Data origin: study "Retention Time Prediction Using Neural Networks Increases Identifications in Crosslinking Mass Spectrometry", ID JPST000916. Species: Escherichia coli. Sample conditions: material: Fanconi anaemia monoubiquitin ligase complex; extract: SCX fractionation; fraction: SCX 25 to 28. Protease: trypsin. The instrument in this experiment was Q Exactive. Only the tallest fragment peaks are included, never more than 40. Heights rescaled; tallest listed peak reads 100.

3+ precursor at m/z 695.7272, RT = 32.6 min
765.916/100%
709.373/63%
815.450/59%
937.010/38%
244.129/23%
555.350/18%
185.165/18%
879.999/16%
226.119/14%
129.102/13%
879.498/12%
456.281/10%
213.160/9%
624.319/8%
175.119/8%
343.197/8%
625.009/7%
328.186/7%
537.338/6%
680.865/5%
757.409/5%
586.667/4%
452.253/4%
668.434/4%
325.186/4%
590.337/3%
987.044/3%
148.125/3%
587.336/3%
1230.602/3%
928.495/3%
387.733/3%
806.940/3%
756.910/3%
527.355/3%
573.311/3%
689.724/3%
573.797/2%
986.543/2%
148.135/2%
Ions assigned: y1 (175.119), y5 (590.337), y7++ (387.733), y8++ (452.253), y10++ (573.797), y11++ (624.319), y12++ (680.865), y13++ (709.373), y14++ (765.916), y15++ (815.450), y16++ (879.498), y16+++ (586.667), y17++ (937.010), y17+++ (625.009), y18++ (986.543), b2 (213.160), b3 (328.186), b4 (456.281), b5 (555.350), b6 (668.434), y5-NH3 (573.311), y11-NH3 (1230.602), y14-H2O++ (756.910), y14-NH3++ (757.409), y15-NH3++ (806.940), y17-NH3++ (928.495), b5-H2O (537.338), a2 (185.165), a5 (527.355), parent-H2O+++ (689.724), int DK (244.129), int VDK (343.197), y16++ 13C (879.999), y18++ 13C (987.044)
Best hit: LVDKVIGITNEEAISTARR (confidence 99%)
Modifications: none
Calculated monoisotopic mass: 2084.1590 Da
Share of listed intensity explained: 92%
Backbone bonds with an ion: 13 of 18
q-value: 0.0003
Protein: Cysteine synthase A (cysK, P0ABK6)
Protein positions: 243-261
Species: Escherichia coli
Residues the ladder does not order: N10-E11, A13-I14, S15-R18